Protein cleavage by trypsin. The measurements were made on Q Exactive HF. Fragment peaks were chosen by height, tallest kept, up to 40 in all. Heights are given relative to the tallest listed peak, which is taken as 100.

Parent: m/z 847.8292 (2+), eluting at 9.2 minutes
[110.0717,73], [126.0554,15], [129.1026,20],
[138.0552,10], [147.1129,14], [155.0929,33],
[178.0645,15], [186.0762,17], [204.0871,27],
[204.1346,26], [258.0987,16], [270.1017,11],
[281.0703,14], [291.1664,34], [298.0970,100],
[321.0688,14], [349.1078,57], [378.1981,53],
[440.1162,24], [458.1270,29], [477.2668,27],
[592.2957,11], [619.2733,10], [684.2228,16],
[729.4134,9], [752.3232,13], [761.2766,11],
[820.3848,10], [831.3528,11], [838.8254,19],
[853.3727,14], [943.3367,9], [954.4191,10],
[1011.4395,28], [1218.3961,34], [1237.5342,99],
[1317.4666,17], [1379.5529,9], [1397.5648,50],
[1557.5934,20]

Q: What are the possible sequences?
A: HC(+57.02)C(+57.02)PEGTTC(+57.02)DVSSGK, probability 0.99

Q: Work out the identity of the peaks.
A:
* 110.0717 = imm H
* 129.1026 = y(1)-H2O
* 147.1129 = y(1)
* 204.1346 = y(2)
* 270.1017 = a(2)
* 291.1664 = y(3)
* 298.0970 = b(2)
* 321.0688 = int. C(+57.02)C(+57.02)
* 378.1981 = y(4)
* 440.1162 = b(3)-H2O
* 458.1270 = b(3)
* 477.2668 = y(5)
* 592.2957 = y(6)
* 619.2733 = y(12)^2
* 684.2228 = b(5)
* 752.3232 = y(7)
* 838.8254 = p-H2O^2
* 853.3727 = y(8)
* 943.3367 = b(8)
* 954.4191 = y(9)
* 1011.4395 = y(10)
* 1218.3961 = b(10)
* 1237.5342 = y(12)
* 1317.4666 = b(11)
* 1379.5529 = y(13)-H2O
* 1397.5648 = y(13)
* 1557.5934 = y(14)